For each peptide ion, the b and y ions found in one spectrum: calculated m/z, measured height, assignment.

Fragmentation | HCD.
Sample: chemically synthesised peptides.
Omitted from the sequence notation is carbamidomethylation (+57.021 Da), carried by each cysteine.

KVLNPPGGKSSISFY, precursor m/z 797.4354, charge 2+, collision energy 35
182.081=27 <y1>;
228.171=19 <b2>;
329.150=27 <y2>;
341.255=48 <b3>;
416.182=4 <y3>;
455.298=28 <b4>;
489.790=4 <b10(2+)>;
521.764=5 <y10(2+)>;
533.306=3 <b11(2+)>;
552.350=11 <b5>;
570.290=32 <y11(2+)>;
633.364=3 <b13(2+)>;
706.898=3 <b14(2+)>;
763.446=7 <b8>;
831.425=4 <y7>;
888.446=3 <y8>;
891.541=4 <b9>;
945.468=7 <y9>;
978.573=3 <b10>;
1042.520=28 <y10>;
1065.605=4 <b11>;
1139.573=100 <y11>;
1178.689=4 <b12>;
1253.616=5 <y12>;
1265.721=1 <b13>;
1366.700=3 <y13>

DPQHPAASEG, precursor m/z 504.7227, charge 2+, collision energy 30
205.082=30 <y2>;
213.087=12 <b2>;
292.114=33 <y3>;
323.651=18 <b6(2+)>;
341.146=10 <b3>;
359.169=33 <b7(2+)>;
402.685=45 <b8(2+)>;
447.209=13 <y9(2+)>;
467.207=25 <b9(2+)>;
478.204=93 <b4>;
531.241=30 <y6>;
575.257=9 <b5>;
646.294=36 <b6>;
668.300=7 <y7>;
717.331=98 <b7>;
796.358=6 <y8>;
804.363=100 <b8>;
933.406=6 <b9>

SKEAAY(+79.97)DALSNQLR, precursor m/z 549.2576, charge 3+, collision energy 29
175.119=8 <y1>;
216.134=4 <b2>;
288.203=7 <y2>;
309.172=5 <y5(2+)>;
365.714=4 <y6(2+)>;
416.214=2 <b4>;
416.262=7 <y3>;
423.157=11 <b7(2+)>;
458.676=4 <b8(2+)>;
487.251=7 <b5>;
515.218=1 <b9(2+)>;
530.305=23 <y4>;
558.734=2 <b10(2+)>;
617.337=100 <y5>;
730.281=3 <b6>;
730.421=18 <y6>;
801.458=2 <y7>;
845.308=22 <b7>;
916.345=45 <b8>;
1029.429=4 <b9>

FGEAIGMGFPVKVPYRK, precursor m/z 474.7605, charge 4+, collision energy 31
147.113=6 <y1>;
205.097=12 <b2>;
282.169=6 <y4(2+)>;
329.543=15 <y8(3+)>;
334.140=16 <b3>;
378.566=2 <y9(3+)>;
395.750=12 <y6(2+)>;
405.177=29 <b4>;
441.253=2 <y11(3+)>;
445.285=6 <y7(2+)>;
466.277=2 <y3>;
493.811=100 <y8(2+)>;
518.261=3 <b5>;
563.330=56 <y4>;
567.345=13 <y9(2+)>;
575.282=13 <b6>;
595.856=61 <y10(2+)>;
661.376=16 <y11(2+)>;
662.398=33 <y5>;
689.887=54 <y12(2+)>;
746.429=3 <y13(2+)>;
763.344=4 <b8>;
781.947=4 <y14(2+)>;
790.493=28 <y6>;
889.562=6 <y7>;
986.615=20 <y8>

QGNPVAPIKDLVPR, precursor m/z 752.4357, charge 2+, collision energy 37
175.119=6 <y1>;
186.087=14 <b2>;
272.172=22 <y2>;
300.130=20 <b3>;
371.240=4 <y3>;
397.183=4 <b4>;
469.295=8 <y8(2+)>;
484.324=40 <y4>;
496.251=2 <b5>;
504.814=12 <y9(2+)>;
599.351=13 <y5>;
602.874=11 <y11(2+)>;
727.446=11 <y6>;
840.530=6 <y7>;
937.583=100 <y8>;
1008.620=54 <y9>;
1107.688=12 <y10>;
1204.741=39 <y11>;
1318.784=2 <y12>

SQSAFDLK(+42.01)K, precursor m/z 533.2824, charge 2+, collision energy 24
216.098=74 <b2>;
303.130=12 <b3>;
317.218=10 <y2>;
346.703=1 <y5(2+)>;
374.167=4 <b4>;
425.737=1 <y7(2+)>;
430.302=11 <y3>;
489.766=3 <y8(2+)>;
521.235=2 <b5>;
545.329=14 <y4>;
636.262=1 <b6>;
692.398=30 <y5>;
749.346=1 <b7>;
763.435=22 <y6>;
850.467=100 <y7>

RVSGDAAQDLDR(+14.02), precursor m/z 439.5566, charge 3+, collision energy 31
172.108=4 <b3(2+)>;
189.135=27 <y1>;
209.126=1 <y3(2+)>;
256.177=2 <b2>;
258.132=1 <b5(2+)>;
293.651=2 <b6(2+)>;
304.162=17 <y2>;
329.169=1 <b7(2+)>;
330.669=1 <y5(2+)>;
343.209=2 <b3>;
400.230=5 <b4>;
417.246=33 <y3>;
515.257=96 <b5>;
532.273=60 <y4>;
586.294=100 <b6>;
657.331=32 <b7>;
660.331=31 <y5>;
731.368=5 <y6>;
785.390=1 <b8>;
900.417=2 <b9>

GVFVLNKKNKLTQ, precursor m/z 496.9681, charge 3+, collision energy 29
147.076=3 <y1>;
157.097=24 <b2>;
248.124=5 <y2>;
304.166=9 <b3>;
403.234=1 <b4>;
430.272=2 <y7(2+)>;
487.293=7 <y8(2+)>;
489.303=1 <y4>;
543.835=43 <y9(2+)>;
593.369=36 <y10(2+)>;
603.346=3 <y5>;
666.904=100 <y11(2+)>;
671.914=2 <b12(2+)>;
731.441=3 <y6>;
859.536=1 <y7>;
973.579=2 <y8>;
1086.663=2 <y9>